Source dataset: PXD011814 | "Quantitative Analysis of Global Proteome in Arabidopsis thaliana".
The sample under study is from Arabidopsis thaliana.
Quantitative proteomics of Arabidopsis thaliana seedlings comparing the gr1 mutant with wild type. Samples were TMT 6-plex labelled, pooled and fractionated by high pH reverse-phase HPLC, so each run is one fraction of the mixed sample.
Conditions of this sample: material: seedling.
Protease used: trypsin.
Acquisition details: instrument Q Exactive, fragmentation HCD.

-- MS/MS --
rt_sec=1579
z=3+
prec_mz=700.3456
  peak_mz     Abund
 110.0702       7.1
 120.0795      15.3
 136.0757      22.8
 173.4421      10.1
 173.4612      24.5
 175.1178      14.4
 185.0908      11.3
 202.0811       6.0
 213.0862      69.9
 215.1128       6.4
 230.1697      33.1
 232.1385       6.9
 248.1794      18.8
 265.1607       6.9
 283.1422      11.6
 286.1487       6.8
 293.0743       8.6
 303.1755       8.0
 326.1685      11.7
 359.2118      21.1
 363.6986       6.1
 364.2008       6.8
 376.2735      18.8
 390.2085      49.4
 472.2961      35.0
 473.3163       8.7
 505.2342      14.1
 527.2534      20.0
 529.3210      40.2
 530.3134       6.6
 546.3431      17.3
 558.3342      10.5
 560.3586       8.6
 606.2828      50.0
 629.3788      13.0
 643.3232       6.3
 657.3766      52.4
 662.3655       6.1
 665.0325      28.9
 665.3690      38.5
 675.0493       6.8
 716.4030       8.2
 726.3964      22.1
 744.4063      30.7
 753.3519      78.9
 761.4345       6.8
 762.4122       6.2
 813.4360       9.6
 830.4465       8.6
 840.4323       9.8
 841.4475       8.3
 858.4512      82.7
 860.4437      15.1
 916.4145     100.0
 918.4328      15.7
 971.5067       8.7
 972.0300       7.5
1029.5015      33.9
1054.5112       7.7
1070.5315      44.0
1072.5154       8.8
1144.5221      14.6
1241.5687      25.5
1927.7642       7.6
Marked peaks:
175.1178	y1
232.1385	y2
303.1755	y3
390.2085	y4
505.2342	y5
606.2828	y6
753.3519	y7
916.4145	y8
1029.5015	y9
1144.5221	y10
1241.5687	y11
359.2118	b1
472.2961	b2
529.3210	b3
657.3766	b4
744.4063	b5
858.4512	b6
1070.5315	b8
215.1128	y2-17
286.1487	y3-17
726.3964	b5-18
840.4323	b6-18
629.3788	a4
185.0908	int PD-28
202.0811	int SN
213.0862	int PD
326.1685	int PDI
120.0795	immonium F
136.0757	immonium Y
230.1697	tag ion
Possible sequences:
1. (+229.16)-EIGQSNPDIYFTDSAGR (secure)
PTMs: a TMT 6/10/11-plex tag on the N-terminus; Molecular formula: C88[13C]4H140N23[15N]O32; Theoretical neutral mass: 2098.0170 Da; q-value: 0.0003; Measured neutral mass: 2098.015 Da; Stretches of unproven order: none